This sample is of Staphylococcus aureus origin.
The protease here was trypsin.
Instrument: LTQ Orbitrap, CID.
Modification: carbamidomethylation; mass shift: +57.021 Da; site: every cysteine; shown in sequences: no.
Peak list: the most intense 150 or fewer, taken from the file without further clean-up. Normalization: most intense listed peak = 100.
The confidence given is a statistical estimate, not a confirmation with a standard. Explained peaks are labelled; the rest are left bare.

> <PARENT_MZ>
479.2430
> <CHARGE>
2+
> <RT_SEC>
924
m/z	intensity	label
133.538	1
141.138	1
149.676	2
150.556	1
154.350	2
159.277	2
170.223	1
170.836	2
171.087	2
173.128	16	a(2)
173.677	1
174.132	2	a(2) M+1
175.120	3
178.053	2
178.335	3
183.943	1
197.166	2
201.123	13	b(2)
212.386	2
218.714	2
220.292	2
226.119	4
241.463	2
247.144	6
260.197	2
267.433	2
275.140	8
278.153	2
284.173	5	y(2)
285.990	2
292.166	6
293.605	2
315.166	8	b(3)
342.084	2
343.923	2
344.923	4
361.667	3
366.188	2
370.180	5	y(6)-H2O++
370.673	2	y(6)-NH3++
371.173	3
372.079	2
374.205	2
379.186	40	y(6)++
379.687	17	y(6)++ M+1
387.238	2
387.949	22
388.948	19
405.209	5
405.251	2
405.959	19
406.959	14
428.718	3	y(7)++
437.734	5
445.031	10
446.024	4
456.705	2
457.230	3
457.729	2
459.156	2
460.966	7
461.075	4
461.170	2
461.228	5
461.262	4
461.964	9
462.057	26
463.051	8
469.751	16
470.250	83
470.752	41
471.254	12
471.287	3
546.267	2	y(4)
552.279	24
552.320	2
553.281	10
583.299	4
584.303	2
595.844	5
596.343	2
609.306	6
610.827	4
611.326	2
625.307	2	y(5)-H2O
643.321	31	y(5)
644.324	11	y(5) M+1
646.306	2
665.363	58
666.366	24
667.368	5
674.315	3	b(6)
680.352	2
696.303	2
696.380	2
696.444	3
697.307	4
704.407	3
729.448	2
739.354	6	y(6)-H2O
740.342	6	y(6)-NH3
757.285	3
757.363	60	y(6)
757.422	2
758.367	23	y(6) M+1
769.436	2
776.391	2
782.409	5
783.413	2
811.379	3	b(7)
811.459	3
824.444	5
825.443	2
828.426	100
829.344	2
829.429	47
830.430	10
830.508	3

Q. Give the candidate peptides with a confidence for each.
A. {"TVNPFDHK": "99%"}

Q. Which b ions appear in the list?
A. b2, b3, b6 and b7.